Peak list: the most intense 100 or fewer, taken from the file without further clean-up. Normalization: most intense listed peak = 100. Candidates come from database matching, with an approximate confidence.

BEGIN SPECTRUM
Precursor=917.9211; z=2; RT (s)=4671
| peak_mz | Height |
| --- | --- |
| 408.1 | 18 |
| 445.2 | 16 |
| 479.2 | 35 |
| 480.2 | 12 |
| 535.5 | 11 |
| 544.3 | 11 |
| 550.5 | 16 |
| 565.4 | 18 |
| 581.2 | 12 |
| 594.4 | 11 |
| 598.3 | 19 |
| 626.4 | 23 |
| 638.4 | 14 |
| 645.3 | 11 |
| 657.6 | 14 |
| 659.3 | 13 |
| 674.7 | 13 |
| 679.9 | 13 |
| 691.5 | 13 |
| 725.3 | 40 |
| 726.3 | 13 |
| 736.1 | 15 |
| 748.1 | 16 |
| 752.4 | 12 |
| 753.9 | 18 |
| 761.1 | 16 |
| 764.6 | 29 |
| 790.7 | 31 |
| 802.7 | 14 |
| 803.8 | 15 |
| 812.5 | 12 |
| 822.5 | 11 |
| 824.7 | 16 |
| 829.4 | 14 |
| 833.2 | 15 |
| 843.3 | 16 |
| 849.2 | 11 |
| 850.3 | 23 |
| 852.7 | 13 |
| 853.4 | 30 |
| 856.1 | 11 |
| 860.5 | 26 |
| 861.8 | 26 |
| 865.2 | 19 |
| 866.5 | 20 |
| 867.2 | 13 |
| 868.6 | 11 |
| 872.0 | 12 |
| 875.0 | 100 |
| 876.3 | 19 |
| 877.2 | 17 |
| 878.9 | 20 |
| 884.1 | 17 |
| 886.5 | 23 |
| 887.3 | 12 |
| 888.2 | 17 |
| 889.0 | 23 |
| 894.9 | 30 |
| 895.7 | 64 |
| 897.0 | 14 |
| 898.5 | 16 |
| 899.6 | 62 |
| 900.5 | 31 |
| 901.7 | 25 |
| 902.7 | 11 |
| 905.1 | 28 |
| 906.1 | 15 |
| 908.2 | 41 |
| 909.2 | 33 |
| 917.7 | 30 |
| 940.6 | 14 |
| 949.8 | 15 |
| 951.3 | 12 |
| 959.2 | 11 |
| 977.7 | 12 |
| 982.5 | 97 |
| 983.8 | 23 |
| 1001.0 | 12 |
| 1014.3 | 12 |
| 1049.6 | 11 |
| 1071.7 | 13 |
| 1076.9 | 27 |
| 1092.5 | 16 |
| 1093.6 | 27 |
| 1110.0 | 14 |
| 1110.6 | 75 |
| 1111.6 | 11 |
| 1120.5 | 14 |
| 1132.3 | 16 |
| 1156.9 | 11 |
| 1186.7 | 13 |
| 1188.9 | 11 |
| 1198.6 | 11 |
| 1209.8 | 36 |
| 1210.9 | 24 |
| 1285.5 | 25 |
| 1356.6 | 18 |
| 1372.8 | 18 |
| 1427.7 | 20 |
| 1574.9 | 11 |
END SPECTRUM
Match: AFEDYVQSMDVAAFNK, probability 99%
Monoisotopic mass: 1833.8244 Da
Backbone bonds with an ion: 11 of 15
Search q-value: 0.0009
Species: Homo sapiens
Measured neutral mass: 1833.828 Da
Annotated peaks:
408.1	y3
479.2	y4
550.5	y5
764.6	y7
895.7	y8
982.5	y9
1110.6	y10
1209.8	y11
1372.8	y12
626.4	b5
725.3	b6
853.4	b7
940.6	b8
1186.7	b10
1285.5	b11
1356.6	b12
1427.7	b13
1574.9	b14
445.2	b4-H2O
598.3	a5
480.2	y4 M+1
726.3	b6 M+1
1111.6	y10 M+1
1210.9	y11 M+1

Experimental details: The sample comes from Homo sapiens. Conditions of this sample: strain: HUVEC; material: cells. enzyme=trypsin. Data were collected with CID fragmentation on LTQ Orbitrap Elite. Fragment masses are of low resolution, good to about 0.5 m/z.